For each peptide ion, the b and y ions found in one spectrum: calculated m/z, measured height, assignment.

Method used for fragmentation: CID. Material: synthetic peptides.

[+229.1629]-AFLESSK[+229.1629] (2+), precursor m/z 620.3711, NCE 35
- 301.207	42 b(1)
- 340.195	2 y(4)^2+
- 376.276	46 y(1)
- 448.276	70 b(2)
- 463.308	53 y(2)
- 550.340	100 y(3)
- 561.360	67 b(3)
- 679.382	87 y(4)
- 690.402	66 b(4)
- 777.434	27 b(5)
- 792.466	60 y(5)
- 864.466	30 b(6)
- 939.535	67 y(6)

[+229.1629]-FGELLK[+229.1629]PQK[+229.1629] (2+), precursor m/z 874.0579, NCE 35
- 376.276	19 y(1)
- 377.239	8 b(1)
- 434.260	4 b(2)
- 479.826	3 y(4)^2+
- 504.334	4 y(2)
- 536.368	4 y(5)^2+
- 563.303	28 b(3)
- 573.868	9 b(6)^2+
- 592.910	11 y(6)^2+
- 601.387	100 y(3)
- 657.431	2 y(7)^2+
- 676.387	25 b(4)
- 686.424	12 b(8)^2+
- 789.471	24 b(5)
- 958.645	30 y(4)
- 1071.729	13 y(5)
- 1146.729	78 b(6)
- 1184.813	13 y(6)
- 1313.856	2 y(7)
- 1370.877	11 y(8)
- 1371.840	8 b(8)

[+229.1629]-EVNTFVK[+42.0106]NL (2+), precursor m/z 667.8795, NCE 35
- 246.145	10 y(2)
- 359.213	1 b(1)
- 416.250	30 y(3)
- 458.281	4 b(2)
- 515.319	9 y(4)
- 545.311	48 b(7)^2+
- 572.324	6 b(3)
- 602.332	53 b(8)^2+
- 673.372	2 b(4)
- 763.435	2 y(6)
- 820.440	29 b(5)
- 877.478	2 y(7)
- 919.509	100 b(6)
- 1089.614	40 b(7)

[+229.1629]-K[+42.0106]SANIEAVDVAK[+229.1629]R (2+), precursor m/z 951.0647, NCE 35
- 400.276	20 b(1)
- 457.761	2 b(6)^2+
- 487.308	10 b(2)
- 532.377	3 y(2)
- 558.345	8 b(3)
- 603.414	8 y(3)
- 615.374	1 y(9)^2+
- 672.388	30 b(4)
- 685.380	7 b(11)^2+
- 702.482	100 y(4)
- 707.914	2 y(11)^2+
- 751.430	5 y(12)^2+
- 785.472	23 b(5)
- 817.509	15 y(5)
- 864.009	17 b(12)^2+
- 914.514	37 b(6)
- 916.578	10 y(6)
- 985.552	15 b(7)
- 987.615	29 y(7)
- 1084.620	15 b(8)
- 1116.657	24 y(8)
- 1199.647	82 b(9)
- 1229.741	10 y(9)
- 1298.715	6 b(10)
- 1343.784	11 y(10)
- 1369.752	4 b(11)
- 1414.822	10 y(11)
- 1501.854	28 y(12)
- 1727.010	11 b(12)

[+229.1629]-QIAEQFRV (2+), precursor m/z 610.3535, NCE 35
- 274.187	2 y(2)
- 358.229	42 b(1)
- 421.256	4 y(3)
- 471.313	29 b(2)
- 542.350	29 b(3)
- 549.314	47 y(4)
- 551.814	100 b(7)^2+
- 671.393	62 b(4)
- 678.357	8 y(5)
- 749.394	29 y(6)
- 799.451	40 b(5)
- 862.478	37 y(7)
- 946.520	16 b(6)

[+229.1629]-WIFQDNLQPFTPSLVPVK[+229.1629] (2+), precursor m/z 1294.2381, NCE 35
- 376.276	8 y(1)
- 416.250	7 b(1)
- 475.344	2 y(2)
- 529.334	10 b(2)
- 572.397	100 y(3)
- 671.465	14 y(4)
- 676.402	8 b(3)
- 784.549	3 y(5)
- 804.461	10 b(4)
- 871.581	3 y(6)
- 919.488	47 b(5)
- 968.634	53 y(7)
- 1033.530	20 b(6)
- 1069.682	13 y(8)
- 1146.615	38 b(7)
- 1216.750	3 y(9)
- 1274.673	77 b(8)
- 1313.803	61 y(10)
- 1371.726	2 b(9)
- 1441.862	7 y(11)
- 1518.794	13 b(10)
- 1554.946	4 y(12)
- 1619.842	26 b(11)
- 1668.989	15 y(13)
- 1784.016	3 y(14)
- 1803.927	2 b(13)
- 1912.074	1 y(15)
- 1917.011	5 b(14)

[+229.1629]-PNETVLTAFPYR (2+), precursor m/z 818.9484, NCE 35
- 327.223	2 b(1)
- 338.182	2 y(2)
- 377.698	7 y(6)^2+
- 435.235	19 y(3)
- 441.266	12 b(2)
- 483.774	12 y(8)^2+
- 570.308	37 b(3)
- 582.303	17 y(4)
- 653.341	33 y(5)
- 655.841	1 y(11)^2+
- 671.356	30 b(4)
- 754.388	100 y(6)
- 770.425	49 b(5)
- 867.472	34 y(7)
- 883.509	35 b(6)
- 966.541	38 y(8)
- 984.556	23 b(7)
- 1055.593	40 b(8)
- 1067.588	57 y(9)
- 1196.631	12 y(10)
- 1202.662	61 b(9)
- 1299.715	1 b(10)
- 1310.674	11 y(11)
- 1462.778	20 b(11)

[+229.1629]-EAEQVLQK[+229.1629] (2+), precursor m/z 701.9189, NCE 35
- 358.747	4 y(4)^2+
- 359.213	49 b(1)
- 376.276	66 y(1)
- 430.250	28 b(2)
- 487.298	18 y(6)^2+
- 504.334	66 y(2)
- 559.292	84 b(3)
- 617.418	100 y(3)
- 687.351	81 b(4)
- 716.487	39 y(4)
- 786.419	93 b(5)
- 844.545	78 y(5)
- 899.504	72 b(6)
- 973.588	38 y(6)
- 1027.562	66 b(7)
- 1044.625	79 y(7)

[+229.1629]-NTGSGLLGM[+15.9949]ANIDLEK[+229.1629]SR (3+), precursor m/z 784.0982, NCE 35
- 431.271	100 y(5)^2+
- 748.451	20 y(4)
- 759.420	40 b(6)
- 872.504	20 b(7)
- 976.562	20 y(6)

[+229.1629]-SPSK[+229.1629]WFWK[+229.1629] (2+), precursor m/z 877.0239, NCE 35
- 317.202	9 b(1)
- 376.276	16 y(1)
- 429.776	2 b(4)^2+
- 501.287	2 b(3)
- 522.816	3 b(5)^2+
- 562.355	22 y(2)
- 596.350	7 b(6)^2+
- 626.884	3 y(5)^2+
- 670.400	3 y(6)^2+
- 689.390	8 b(7)^2+
- 709.423	20 y(3)
- 718.926	100 y(7)^2+
- 858.545	22 b(4)
- 895.503	16 y(4)
- 1044.624	13 b(5)
- 1191.693	19 b(6)
- 1252.761	4 y(5)
- 1339.793	3 y(6)
- 1377.772	13 b(7)
- 1436.845	24 y(7)

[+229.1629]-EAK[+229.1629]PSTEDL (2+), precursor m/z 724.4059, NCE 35
- 359.213	4 b(1)
- 430.250	2 b(2)
- 486.300	2 b(5)^2+
- 536.824	4 b(6)^2+
- 601.345	19 b(7)^2+
- 658.859	100 b(8)^2+
- 661.304	7 y(6)
- 787.508	9 b(3)
- 1018.562	2 y(7)
- 1089.599	5 y(8)